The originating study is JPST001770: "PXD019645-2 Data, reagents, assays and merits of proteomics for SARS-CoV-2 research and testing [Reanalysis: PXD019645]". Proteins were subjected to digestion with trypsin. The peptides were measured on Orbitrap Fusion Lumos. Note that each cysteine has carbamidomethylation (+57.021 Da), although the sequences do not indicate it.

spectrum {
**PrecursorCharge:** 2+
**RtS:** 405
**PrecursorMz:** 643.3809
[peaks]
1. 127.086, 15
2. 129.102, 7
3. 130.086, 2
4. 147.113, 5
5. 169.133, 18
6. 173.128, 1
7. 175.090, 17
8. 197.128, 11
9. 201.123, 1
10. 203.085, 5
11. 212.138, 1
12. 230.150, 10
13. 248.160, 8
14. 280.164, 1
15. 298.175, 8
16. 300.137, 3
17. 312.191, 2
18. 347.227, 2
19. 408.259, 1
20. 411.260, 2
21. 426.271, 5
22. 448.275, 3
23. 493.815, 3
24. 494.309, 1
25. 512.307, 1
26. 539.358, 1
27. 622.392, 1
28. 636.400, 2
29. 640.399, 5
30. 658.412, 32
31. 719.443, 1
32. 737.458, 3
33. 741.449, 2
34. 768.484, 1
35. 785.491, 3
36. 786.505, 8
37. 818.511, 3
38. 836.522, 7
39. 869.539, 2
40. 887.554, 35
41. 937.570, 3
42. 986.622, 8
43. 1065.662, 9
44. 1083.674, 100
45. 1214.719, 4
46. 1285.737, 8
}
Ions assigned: y_1 +K 147.113 | y_2 +T 248.160 | y_3 +V 347.227 | y_4 +T 448.275 | y_6 +PI 658.412 | y_7 +K 786.505 | y_8 +T 887.554 | y_9 +V 986.622 | y_9^2 493.815 | y_10 +P 1083.674 | y_11 +M 1214.719 | b_2 +AM 203.085 | b_3 +P 300.137 | y_1-18 129.102 | y_1-17 130.086 | y_2-18 230.150 | y_6-18 640.399 | y_8-18 869.539 | y_10-18 1065.662 | a_2 175.090 | PV-28 internal 169.133 | VT-28 internal 173.128 | PV internal 197.128 | VT internal 201.123 | PVT-18 internal 280.164 | PVT internal 298.175 | PIT internal 312.191 | PITV internal 411.260 | PVTK internal 426.271 | PITVT internal 512.307
Best hit: AMPVTKPITVTK (secure)
Calculated monoisotopic mass: 1284.7475 Da
Share of listed intensity explained: 86%
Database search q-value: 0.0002
Measured neutral mass: 1284.747 Da
Stretches of unproven order: P7-I8